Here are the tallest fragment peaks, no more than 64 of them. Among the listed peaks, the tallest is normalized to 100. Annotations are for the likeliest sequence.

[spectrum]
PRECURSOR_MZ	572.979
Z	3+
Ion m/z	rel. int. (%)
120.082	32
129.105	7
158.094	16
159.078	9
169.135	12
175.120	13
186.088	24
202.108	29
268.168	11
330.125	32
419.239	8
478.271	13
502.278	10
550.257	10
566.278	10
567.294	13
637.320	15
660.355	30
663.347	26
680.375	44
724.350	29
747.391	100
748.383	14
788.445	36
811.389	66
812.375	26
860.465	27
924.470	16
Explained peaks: y(1) at 175.120; y(4) at 566.278; y(5) at 637.320; y(6) at 724.350; y(7) at 811.389; y(8) at 924.470; b(2) at 186.088; b(6) at 567.294; b(7) at 680.375; y(6)-CH4SO at 660.355; y(8)-CH4SO at 860.465; b(7)-NH3 at 663.347; a(2) at 158.094; internal SA at 159.078; internal PVA at 268.168
Likeliest peptide: NANPVALLLSSAM(ox)MLR (prob. 0.80); else NANPVALLLSSAMM(ox)LR (prob. 0.20)
The doubt is over which residue is modified.
Observed mass: 1715.915 Da

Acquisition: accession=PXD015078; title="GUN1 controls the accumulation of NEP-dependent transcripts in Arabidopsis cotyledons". Source organism: Arabidopsis thaliana. Sample conditions: strain: Col-0; genotype: wild type; material: seedlings (cotyledons); treatment: lincomycin; time: 6 days after sowing; extract: soluble protein fraction. The enzyme used for digestion was trypsin. For these measurements the instrument was Q Exactive.